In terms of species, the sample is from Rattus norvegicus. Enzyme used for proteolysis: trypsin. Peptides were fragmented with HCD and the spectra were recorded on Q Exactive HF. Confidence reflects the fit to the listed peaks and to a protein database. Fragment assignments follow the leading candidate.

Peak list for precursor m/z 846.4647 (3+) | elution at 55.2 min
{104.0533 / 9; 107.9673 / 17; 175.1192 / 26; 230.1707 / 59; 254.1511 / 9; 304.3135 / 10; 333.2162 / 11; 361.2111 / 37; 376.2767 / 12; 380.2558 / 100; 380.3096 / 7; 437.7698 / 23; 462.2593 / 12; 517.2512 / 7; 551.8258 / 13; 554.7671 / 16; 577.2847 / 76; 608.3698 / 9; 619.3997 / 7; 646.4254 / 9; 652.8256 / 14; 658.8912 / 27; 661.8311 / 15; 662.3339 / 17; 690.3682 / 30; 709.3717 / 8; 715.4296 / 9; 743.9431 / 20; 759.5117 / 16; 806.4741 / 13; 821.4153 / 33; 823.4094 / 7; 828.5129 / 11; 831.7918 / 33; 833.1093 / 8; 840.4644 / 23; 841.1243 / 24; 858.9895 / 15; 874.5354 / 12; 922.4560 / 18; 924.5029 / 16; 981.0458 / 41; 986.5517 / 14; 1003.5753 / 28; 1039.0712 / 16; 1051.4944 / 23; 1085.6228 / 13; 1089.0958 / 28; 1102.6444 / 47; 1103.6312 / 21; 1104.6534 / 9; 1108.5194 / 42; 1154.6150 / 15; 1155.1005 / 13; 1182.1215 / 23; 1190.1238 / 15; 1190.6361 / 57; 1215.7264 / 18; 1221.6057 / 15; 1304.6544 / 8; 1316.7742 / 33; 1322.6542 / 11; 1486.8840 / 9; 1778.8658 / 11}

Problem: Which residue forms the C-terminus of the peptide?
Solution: That is arginine (R).

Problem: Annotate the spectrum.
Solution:
y4++: 380.2558
b3+: 577.2847
cleaved tag: 230.1707
y7+: 1102.6444
b8+: 1108.5194
y15++: 981.0458
b1+: 361.2111
b5+: 821.4153
y9+: 1316.7742
b4+: 690.3682
y6+: 1003.5753
y17++: 1089.0958
y9++: 658.8912
y1+: 175.1192
y5++: 437.7698
b7+: 1051.4944
prec-H2O+++: 840.4644
b17++: 1182.1215
y11++: 743.9431
y8+: 1215.7264
b6+: 922.4560
y4+: 759.5117
y14++: 924.5029
y13++: 858.9895
b9+: 1221.6057
y6-NH3+: 986.5517
y7++: 551.8258
y7-NH3+: 1085.6228
b2+: 462.2593
y5+: 874.5354
b10+: 1322.6542
a1+: 333.2162
b14+: 1778.8658
y11+: 1486.8840
y3+: 646.4254
y8++: 608.3698
y10++: 715.4296
imm M: 104.0533
b10-H2O+: 1304.6544

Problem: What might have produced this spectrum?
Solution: {"(+229.16)-MTDIMTEGITIVEDINK(+229.16)R": "confident"}

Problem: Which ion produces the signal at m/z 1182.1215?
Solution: It is b17++ at m/z 1182.1215: the first 17 residues (MTDIMTEGITIVEDINK), charge 2+.

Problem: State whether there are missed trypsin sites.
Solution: Yes; the enzyme missed 1, after K17.